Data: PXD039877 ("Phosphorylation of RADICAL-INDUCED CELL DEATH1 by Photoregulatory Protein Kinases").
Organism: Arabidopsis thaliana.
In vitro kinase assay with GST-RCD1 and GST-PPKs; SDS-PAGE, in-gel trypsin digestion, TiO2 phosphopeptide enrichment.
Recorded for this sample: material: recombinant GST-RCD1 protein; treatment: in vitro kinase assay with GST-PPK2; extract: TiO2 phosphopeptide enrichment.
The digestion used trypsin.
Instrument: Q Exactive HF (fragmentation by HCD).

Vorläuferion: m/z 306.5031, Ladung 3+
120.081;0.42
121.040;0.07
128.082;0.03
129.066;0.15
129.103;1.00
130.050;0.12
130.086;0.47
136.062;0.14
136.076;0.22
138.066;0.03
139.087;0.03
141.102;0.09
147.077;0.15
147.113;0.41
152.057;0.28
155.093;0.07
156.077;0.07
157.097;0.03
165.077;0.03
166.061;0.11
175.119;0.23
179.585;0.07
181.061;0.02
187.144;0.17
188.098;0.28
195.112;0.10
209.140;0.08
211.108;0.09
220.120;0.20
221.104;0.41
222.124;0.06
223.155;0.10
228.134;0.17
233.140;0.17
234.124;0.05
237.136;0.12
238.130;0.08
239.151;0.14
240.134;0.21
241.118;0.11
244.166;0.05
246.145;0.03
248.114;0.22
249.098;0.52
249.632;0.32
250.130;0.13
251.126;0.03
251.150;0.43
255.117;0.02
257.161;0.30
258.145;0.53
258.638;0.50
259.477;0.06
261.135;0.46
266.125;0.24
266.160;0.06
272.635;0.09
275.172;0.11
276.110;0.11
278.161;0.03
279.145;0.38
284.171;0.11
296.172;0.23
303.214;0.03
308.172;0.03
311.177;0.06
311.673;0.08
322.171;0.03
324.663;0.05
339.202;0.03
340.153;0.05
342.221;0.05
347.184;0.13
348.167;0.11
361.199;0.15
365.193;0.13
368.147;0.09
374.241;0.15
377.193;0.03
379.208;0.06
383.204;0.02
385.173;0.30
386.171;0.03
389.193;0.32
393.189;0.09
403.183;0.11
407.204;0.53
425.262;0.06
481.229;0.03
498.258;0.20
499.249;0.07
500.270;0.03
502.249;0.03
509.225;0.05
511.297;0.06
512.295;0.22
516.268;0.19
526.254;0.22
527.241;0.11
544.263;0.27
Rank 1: [+27.9949]-LHQHVQK (confidence 55%)
Neutral mass: 916.487 Da
Annotated peaks: y_1-H2O at 129.10, b_3 at 407.20, y_2-NH3 at 258.15, y_1-NH3 at 130.09, b_2-H2O at 261.14, a_2 at 251.15, y_1 at 147.11, b_2 at 279.15, b_3-H2O at 389.19, y_2-H2O at 257.16, b_4 at 544.26, b_4-H2O at 526.25, a_4 at 516.27, y_3 at 374.24, internal-QHV at 365.19, y_2 at 275.17, internal-HQH at 403.18, b_4-NH3 at 527.24, b_4(2+) at 272.64, y_4 at 511.30, a_3 at 379.21, y_6(3+) at 259.48, b_6-H2O(2+) at 377.19, internal-HQHV at 502.25, b_5(2+) at 322.17